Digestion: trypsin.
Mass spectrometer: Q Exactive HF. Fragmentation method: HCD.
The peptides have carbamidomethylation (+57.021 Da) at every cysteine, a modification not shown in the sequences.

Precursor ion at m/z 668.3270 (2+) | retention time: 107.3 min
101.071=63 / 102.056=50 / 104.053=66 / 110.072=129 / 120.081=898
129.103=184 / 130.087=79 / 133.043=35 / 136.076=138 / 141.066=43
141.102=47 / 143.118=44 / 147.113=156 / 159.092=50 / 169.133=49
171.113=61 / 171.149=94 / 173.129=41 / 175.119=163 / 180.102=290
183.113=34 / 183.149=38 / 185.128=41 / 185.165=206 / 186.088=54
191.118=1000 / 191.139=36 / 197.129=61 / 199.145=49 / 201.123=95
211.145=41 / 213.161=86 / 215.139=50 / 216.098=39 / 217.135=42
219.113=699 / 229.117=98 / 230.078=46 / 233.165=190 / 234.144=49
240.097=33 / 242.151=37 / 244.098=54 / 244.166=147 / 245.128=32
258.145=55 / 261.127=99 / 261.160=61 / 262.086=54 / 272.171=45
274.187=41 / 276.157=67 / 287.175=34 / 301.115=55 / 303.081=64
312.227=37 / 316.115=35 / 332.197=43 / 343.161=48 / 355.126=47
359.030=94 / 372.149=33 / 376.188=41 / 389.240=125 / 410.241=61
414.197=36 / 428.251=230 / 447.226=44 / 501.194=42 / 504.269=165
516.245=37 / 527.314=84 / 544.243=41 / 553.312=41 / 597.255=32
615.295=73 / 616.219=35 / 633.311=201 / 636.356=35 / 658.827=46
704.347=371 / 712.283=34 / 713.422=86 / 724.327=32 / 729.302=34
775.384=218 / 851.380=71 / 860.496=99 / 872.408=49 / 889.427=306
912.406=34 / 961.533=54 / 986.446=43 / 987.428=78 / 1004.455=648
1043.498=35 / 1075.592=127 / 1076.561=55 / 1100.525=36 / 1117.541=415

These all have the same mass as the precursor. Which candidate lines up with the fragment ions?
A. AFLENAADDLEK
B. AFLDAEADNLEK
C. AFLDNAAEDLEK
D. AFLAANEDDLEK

C fits best. Compare the matched b and y ions: 8 for A, 9 for B, 13 for C and 8 for D.

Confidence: near certain
Assignments: 147.113: y1 | 276.157: y2 | 389.240: y3 | 504.269: y4 | 633.311: y5 | 704.347: y6 | 775.384: y7 | 889.427: y8 | 1004.455: y9 | 1117.541: y10 | 219.113: b2 | 332.197: b3 | 447.226: b4 | 129.103: y1-H2O | 130.087: y1-NH3 | 258.145: y2-H2O | 615.295: y5-H2O | 872.408: y8-NH3 | 986.446: y9-H2O | 987.428: y9-NH3 | 544.243: b5-NH3 | 191.118: a2 | 186.088: int NA | 201.123: int LD-CO | 229.117: int LD | 230.078: int DN | 233.165: int FL-CO | 261.160: int FL | 301.115: int DNA | 316.115: int AED | 343.161: int LDN | 372.149: int DNAA | 376.188: int FLD | 414.197: int LDNA | 102.056: imm(E) | 120.081: imm(F)